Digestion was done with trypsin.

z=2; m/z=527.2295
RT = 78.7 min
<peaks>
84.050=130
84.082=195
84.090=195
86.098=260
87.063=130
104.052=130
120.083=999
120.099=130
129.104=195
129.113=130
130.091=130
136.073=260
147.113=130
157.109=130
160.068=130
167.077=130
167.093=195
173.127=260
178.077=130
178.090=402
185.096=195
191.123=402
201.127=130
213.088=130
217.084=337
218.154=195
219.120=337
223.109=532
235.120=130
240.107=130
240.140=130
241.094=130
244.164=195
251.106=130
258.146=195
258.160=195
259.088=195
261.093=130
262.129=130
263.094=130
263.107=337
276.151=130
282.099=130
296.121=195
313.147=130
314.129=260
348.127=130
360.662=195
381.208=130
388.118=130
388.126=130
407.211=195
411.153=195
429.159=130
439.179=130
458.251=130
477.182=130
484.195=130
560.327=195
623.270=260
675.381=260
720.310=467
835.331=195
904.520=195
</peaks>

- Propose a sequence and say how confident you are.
  AFDPSEMEK [confident]

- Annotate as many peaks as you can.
  84.082 imm(K-NH3); 104.052 imm(M); 120.083 imm(F); 129.104 y1-H2O; 147.113 y1; 191.123 a2; 219.120 b2; 258.146 y2-H2O; 276.151 y2; 296.121 int PSE-H2O; 314.129 int PSE; 360.662 y6++; 407.211 y3; 429.159 int DPSE; 623.270 y5; 720.310 y6; 835.331 y7

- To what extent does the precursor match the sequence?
  theoretical_mz=527.2315; error=-3.8 ppm.

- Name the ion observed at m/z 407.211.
  Identity of m/z 407.211: y3 - the last 3 residues (MEK), charge 1+.